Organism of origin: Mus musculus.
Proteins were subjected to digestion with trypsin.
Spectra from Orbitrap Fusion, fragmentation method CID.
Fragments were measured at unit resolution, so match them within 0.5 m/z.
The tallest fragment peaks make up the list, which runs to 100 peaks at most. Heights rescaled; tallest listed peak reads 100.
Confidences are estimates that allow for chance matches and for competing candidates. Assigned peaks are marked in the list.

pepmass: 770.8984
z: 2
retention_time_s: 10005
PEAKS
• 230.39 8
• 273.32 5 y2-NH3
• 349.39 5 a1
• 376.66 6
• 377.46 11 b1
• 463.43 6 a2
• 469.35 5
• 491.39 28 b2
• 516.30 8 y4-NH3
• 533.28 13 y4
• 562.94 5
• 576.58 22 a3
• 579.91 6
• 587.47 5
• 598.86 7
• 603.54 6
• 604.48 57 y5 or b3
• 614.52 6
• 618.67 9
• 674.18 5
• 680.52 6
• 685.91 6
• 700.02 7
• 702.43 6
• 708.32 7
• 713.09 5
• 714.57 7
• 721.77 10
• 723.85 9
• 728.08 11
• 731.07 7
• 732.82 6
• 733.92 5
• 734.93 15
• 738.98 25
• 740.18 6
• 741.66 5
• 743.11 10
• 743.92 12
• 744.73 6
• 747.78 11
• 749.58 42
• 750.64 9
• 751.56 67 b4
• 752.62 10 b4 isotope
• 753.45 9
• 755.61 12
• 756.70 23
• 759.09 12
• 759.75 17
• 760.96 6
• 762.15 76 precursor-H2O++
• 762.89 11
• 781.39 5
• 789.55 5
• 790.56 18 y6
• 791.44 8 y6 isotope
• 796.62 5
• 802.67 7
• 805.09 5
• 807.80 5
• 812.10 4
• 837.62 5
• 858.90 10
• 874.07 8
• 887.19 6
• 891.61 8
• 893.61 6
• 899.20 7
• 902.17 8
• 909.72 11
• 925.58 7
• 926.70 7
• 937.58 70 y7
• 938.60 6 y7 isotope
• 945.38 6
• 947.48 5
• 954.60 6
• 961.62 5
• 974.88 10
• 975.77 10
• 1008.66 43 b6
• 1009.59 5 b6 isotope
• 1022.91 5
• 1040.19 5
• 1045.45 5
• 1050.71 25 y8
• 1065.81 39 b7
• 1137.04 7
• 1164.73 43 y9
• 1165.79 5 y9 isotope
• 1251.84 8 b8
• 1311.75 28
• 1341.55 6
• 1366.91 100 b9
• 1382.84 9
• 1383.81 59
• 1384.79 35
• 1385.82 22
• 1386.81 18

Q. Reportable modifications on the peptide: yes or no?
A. Yes. Modification(s): a TMT 6/10/11-plex tag on the N-terminus.

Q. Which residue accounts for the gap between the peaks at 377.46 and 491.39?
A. The match is asparagine (N): gap 113.93, residue mass 114.04.

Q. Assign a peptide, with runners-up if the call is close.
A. [+229.1629]-FNLFWAGWDR
Certainty: 0.99

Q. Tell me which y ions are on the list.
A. y4, y6, y7, y8 and y9.

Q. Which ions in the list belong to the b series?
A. b1, b2, b4, b6, b7, b8 and b9.

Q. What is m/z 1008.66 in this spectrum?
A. m/z: 1008.66 | Ion: b6 | Description: the first 6 residues (FNLFWA), charge 1+